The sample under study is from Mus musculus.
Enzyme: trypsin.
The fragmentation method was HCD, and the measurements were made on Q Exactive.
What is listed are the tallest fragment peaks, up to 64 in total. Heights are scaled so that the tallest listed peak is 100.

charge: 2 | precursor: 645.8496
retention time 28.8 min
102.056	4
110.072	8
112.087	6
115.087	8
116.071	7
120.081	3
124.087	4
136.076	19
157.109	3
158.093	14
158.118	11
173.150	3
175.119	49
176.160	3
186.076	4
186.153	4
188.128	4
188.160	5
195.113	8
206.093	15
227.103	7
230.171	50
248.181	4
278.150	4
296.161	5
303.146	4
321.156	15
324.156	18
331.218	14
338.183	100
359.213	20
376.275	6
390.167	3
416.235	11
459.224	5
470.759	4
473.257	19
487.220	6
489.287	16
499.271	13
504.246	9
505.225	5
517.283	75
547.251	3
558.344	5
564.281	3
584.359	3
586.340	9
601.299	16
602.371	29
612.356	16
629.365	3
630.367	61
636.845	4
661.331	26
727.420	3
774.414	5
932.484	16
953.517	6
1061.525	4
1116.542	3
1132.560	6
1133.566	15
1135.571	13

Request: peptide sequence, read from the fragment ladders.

In neutral form, the 2+ precursor at m/z 645.8496 has a mass of 1289.685 Da.

The y ions, taken from the C-terminus, build up from water plus a proton (19.018):
y1 175.119: +156.101 = R
y2 338.183: +163.064 = Y
y4 564.281: +226.098 = possibly E + P
y5 661.331: +97.050 = P
y6 774.414: +113.083 = L/I
y8 932.484: +158.070 = possibly A + S, or G + T
Whole peptide (MH+) minus the last y ion: 358.21 = E with the terminal +229.16

The b-ion series, read from the N-terminus, with a start of 1.007 (one proton):
b1 359.213: +358.206 = E with the terminal +229.16
b2 416.235: +57.022 = G
b3 517.283: +101.048 = T
b4 630.367: +113.084 = L/I
b5 727.420: +97.053 = P
b7 953.517: +226.097 = possibly E + P
Last b ion to whole peptide (MH+, less water): 319.16 = possibly R + Y

What the steps support is [TMT6plex]-EGTLP<226.097>YR; they leave the rest open. L stands for leucine or isoleucine, which have the same mass.

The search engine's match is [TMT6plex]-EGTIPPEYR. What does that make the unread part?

The gap of 226.097 is PE, calculated 226.095.
Its calculated mass is 1289.682 Da, and the precursor gives 1289.685.

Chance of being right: 0.99
Interpreted peaks: 102.056 = E immonium | 112.087 = R-NH3 immonium | 136.076 = Y immonium | 157.109 = y1-H2O | 158.093 = y1-NH3 | 175.119 = y1 | 195.113 = int. PP | 227.103 = int. PE | 230.171 = intact tag | 321.156 = y2-NH3 | 324.156 = int. PPE | 331.218 = a1 | 338.183 = y2 | 359.213 = b1 | 390.167 = int. PEY | 416.235 = b2 | 487.220 = int. PPEY | 489.287 = a3 | 499.271 = b3-H2O | 517.283 = b3 | 547.251 = y4-NH3 | 564.281 = y4 | 602.371 = a4 | 612.356 = b4-H2O | 630.367 = b4 | 636.845 = precursor-H2O++ | 661.331 = y5 | 727.420 = b5 | 774.414 = y6 | 932.484 = y8 | 953.517 = b7